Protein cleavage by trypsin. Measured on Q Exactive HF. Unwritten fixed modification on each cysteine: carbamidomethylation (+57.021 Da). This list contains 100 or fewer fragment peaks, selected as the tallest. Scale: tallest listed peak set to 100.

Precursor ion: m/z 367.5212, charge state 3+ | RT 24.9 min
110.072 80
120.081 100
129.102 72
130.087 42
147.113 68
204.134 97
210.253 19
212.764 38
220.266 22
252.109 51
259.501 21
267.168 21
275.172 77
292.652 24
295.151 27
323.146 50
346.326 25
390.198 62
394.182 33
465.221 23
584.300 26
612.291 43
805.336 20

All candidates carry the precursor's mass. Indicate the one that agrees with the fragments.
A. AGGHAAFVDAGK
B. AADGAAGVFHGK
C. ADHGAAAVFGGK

Answer: A

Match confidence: 99%
Matched peaks: 110.072: imm(H), 120.081: imm(F), 129.102: y1-H2O, 130.087: y1-NH3, 147.113: y1, 204.134: y2, 252.109: int(GGH), 275.172: y3, 295.151: a4, 323.146: b4, 390.198: y4, 394.182: b5, 465.221: b6, 612.291: b7